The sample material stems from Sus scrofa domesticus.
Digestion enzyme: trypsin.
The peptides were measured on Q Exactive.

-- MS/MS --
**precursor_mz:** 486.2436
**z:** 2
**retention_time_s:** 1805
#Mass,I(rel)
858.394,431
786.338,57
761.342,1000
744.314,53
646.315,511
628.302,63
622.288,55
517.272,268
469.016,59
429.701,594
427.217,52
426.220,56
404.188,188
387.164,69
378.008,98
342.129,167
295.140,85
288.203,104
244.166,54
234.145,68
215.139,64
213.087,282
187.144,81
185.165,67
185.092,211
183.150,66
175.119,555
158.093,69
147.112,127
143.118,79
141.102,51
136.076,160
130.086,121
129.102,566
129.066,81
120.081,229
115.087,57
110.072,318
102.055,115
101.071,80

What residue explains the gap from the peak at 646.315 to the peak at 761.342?
A residue mass of 115.027, that of aspartate (D), matches the observed gap of 115.027.

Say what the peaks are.
102.055: imm E; 158.093: y1-NH3; 175.119: y1; 183.150: a2; 185.092: internal PD-CO; 213.087: internal PD; 342.129: internal PDE; 387.164: y3-NH3; 404.188: y3; 429.701: y7++; 517.272: y4; 628.302: y5-H2O; 646.315: y5; 744.314: y6-NH3; 761.342: y6; 858.394: y7

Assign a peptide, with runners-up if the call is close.
IPDEINDR
Assignment confidence: firm

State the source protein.
Programmed cell death protein 10 (PDCD10, A0A8D1EK16), residues 117 to 124.

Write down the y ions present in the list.
y1, y3, y4, y5, y6 and y7.

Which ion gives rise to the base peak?
The signal at m/z 761.342 is annotated y6: the last 6 residues (DEINDR), charge 1+.